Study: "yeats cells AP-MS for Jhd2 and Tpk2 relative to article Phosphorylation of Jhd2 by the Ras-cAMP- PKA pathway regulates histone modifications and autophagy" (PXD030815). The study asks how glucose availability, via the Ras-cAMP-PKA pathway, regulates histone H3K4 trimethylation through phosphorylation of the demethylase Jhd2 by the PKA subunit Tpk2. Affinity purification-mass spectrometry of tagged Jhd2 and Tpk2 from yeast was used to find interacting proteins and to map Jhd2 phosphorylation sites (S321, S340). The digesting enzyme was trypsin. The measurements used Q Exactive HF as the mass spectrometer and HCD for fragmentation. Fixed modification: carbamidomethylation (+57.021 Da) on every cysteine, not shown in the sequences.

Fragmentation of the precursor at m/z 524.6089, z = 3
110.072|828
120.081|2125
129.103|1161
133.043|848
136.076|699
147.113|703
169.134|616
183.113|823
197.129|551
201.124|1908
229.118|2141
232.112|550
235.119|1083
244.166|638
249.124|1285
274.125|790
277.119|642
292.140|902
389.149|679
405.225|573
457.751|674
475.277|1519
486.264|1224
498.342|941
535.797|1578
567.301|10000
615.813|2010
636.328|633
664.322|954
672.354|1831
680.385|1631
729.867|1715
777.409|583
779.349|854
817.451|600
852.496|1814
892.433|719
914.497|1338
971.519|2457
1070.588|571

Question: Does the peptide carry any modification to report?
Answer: Negative.

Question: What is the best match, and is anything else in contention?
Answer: IDLCVGPHIPHTGR
Estimated confidence: confident
Other possibilities: -

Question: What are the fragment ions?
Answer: 110.072 immonium H; 133.043 immonium C(cam); 201.124 a2; 229.118 b2; 235.119 int(PH); 274.125 int(LC); 292.140 int(GPH); 389.149 int(DLC); 405.225 int(GPHI); 457.751 y8 2+; 486.264 y9 2+; 535.797 y10 2+; 567.301 y5; 615.813 y11 2+; 672.354 y12 2+; 680.385 y6; 729.867 y13 2+; 817.451 y7; 892.433 b8; 914.497 y8; 971.519 y9; 1070.588 y10

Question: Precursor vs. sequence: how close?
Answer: Theory gives m/z 524.6086; the error is then +0.7 ppm.

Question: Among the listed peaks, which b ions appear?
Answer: b2 and b8.

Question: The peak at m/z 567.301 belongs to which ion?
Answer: That's y5 at m/z 567.301, in other words the last 5 residues (PHTGR), charge 1+.

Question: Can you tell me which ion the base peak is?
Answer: The peak at m/z 567.301 is y5: the last 5 residues (PHTGR), charge 1+.